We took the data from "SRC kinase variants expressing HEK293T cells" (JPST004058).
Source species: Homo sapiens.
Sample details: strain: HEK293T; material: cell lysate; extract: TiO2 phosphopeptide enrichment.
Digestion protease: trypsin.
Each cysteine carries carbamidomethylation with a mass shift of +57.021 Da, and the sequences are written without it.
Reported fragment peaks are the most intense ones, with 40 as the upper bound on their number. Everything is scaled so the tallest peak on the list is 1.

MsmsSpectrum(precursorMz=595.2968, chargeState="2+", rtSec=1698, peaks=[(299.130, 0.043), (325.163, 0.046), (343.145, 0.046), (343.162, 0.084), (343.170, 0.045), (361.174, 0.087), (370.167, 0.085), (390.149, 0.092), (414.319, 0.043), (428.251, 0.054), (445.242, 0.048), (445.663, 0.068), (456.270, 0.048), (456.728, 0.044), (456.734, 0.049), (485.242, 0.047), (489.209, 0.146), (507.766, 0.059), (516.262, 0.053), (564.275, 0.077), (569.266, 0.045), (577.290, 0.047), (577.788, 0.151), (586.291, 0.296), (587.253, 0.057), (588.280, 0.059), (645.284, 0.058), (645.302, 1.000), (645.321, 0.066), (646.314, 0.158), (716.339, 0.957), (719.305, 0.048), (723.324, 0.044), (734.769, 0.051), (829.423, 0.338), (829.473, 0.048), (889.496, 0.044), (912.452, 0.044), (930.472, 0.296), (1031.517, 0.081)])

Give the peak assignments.
* 489.21 = y3 +VY(+79.97)K
* 588.28 = y4 +V
* 645.30 = y5 +G
* 716.34 = y6 +A
* 829.42 = y7 +I
* 930.47 = y8 +T
* 1031.52 = y9 +T
* 516.26 = y9^2
* 361.17 = b4
* 912.45 = y8-H2O
* 456.73 = y8-H2O^2
* 343.16 = b4-H2O
* 586.29 = parent-H2O^2

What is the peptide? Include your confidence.
TGTTIAGVVY(+79.97)K (0.99)

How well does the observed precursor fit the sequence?
The calculated m/z is 595.2969, so the error is -0.1 ppm.